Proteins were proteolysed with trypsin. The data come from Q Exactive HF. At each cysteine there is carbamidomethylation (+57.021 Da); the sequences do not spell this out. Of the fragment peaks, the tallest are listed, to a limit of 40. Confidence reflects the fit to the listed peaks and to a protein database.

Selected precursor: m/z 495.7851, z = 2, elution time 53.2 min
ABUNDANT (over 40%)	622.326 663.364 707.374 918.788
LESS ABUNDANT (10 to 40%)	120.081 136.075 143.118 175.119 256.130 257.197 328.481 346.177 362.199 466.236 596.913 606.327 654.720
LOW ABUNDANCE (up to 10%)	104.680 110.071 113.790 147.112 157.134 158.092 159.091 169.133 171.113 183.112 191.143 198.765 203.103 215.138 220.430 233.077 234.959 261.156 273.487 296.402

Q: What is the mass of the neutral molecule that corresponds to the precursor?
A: Taking the proton mass 1.00728 off the m/z and then multiplying by 2 gives 989.556 Da.

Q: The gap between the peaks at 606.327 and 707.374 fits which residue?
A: Gap: 101.047 | Match: threonine (T) | Residue mass: 101.048

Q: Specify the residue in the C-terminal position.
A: That is lysine (K).

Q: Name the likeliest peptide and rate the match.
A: GLLTMLTNK - 99%

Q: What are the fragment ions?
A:
147.112 → y1
261.156 → y2
362.199 → y3
606.327 → y5
707.374 → y6
171.113 → b2
143.118 → a2
346.177 → int LTM

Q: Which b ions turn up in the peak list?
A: b2.

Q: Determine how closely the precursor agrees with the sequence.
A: Against the calculated m/z of 495.7863, the error is -2.3 ppm.